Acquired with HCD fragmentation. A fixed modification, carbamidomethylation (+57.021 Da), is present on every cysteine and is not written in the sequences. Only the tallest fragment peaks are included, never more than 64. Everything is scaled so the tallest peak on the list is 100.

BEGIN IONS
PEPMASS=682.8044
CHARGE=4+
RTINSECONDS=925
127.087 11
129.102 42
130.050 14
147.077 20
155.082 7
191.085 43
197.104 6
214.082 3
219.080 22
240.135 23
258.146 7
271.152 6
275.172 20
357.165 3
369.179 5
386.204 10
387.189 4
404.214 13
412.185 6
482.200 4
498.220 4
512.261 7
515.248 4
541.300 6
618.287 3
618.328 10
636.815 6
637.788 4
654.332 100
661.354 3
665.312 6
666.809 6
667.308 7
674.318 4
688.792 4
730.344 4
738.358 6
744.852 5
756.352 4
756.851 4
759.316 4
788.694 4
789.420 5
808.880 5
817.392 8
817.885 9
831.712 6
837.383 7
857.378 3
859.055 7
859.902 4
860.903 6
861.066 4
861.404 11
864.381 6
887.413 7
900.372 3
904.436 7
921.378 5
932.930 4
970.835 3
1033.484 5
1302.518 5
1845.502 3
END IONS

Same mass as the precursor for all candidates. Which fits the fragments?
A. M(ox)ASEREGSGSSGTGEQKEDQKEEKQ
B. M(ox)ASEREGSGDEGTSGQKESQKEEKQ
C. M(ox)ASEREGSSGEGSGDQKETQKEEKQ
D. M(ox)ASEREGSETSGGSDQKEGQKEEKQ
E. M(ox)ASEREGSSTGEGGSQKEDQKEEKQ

A
Count the b and y ions that match: 15 for A, 11 for B, 10 for C, 10 for D and 11 for E.

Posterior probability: 0.99
Ion assignments: 147.077 (y1+ +Q); 275.172 (y2+ +K); 404.214 (y3+ +E); 661.354 (y5+ +KE); 789.420 (y6+ +Q); 904.436 (y7+ +D); 1033.484 (y8+ +E); 738.358 (y12++); 817.392 (y14++ +GT); 860.903 (y15++ +S); 932.930 (y17++ +GS); 837.383 (y23+++); 861.066 (y24+++ +A); 219.080 (b2+ +M(ox)A); 921.378 (b9+); 130.050 (y1-NH3+); 258.146 (y2-NH3+); 386.204 (y3-H2O+); 387.189 (y3-NH3+); 515.248 (y4-H2O+); 887.413 (y7-NH3+); 636.815 (y10-NH3++); 808.880 (y14-NH3++); 155.082 (b2-CH4SO+); 759.316 (b7-H2O+); 857.378 (b9-CH4SO+); 191.085 (a2+); 666.809 (parent-CH4SO++++); 861.404 (y24+++ iso1)